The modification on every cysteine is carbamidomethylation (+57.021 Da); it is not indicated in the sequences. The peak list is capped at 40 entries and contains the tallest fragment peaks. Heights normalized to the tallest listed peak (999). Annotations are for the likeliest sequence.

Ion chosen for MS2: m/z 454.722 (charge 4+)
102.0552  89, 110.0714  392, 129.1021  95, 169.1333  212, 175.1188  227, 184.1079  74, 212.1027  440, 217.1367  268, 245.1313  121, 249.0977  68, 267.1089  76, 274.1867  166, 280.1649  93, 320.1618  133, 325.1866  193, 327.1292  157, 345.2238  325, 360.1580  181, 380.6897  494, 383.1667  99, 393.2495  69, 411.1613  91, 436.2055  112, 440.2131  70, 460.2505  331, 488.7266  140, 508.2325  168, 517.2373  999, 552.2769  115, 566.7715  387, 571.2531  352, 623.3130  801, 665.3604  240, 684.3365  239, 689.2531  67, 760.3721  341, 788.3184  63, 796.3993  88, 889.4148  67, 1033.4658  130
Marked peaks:
* 175.1188 = y1+ +R
* 345.2238 = y3+ +VA
* 460.2505 = y4+ +D
* 623.3130 = y5+ +Y
* 760.3721 = y6+ +H
* 380.6897 = y6++
* 889.4148 = y7+ +E
* 488.7266 = y8++ +S
* 1033.4658 = y9+ +G
* 517.2373 = y9++
* 566.7715 = y10++ +V
* 245.1313 = b2+ +IM
* 360.1580 = b3+ +D
* 571.2531 = b5+ +PN
* 684.3365 = b6+ +I
* 436.2055 = y7-H2O++
* 508.2325 = y9-H2O++
* 217.1367 = a2+
* 184.1079 = internal PN-CO
* 212.1027 = internal PN
* 249.0977 = internal EH-H2O
* 267.1089 = internal EH
* 325.1866 = internal PNI
* 327.1292 = internal DPN
* 411.1613 = internal GSEH
* 440.2131 = internal DPNI
* 102.0552 = imm(E)
* 110.0714 = imm(H)
Match: IMDPNIVGSEHYDVAR
Certainty: confident
PTMs: none | Molecular formula: C78H122N22O26S | Monoisotopic mass: 1814.8621 Da | Explained intensity: 84% | From protein: ATP synthase F(1) complex subunit beta, mitochondrial (ATP5F1B, P06576) | Location: 407-422 | Organism: Homo sapiens | Stretches of unproven order: I1-M2, P4-N5, V14-A15

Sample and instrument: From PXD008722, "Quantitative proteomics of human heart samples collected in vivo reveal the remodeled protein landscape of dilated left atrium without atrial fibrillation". organism=Homo sapiens. Experimental condition: material: right atrium biopsy; clinical group: mitral valve regurgitation; fraction: 9. Enzyme used for proteolysis: trypsin. Acquisition: HCD on Q Exactive.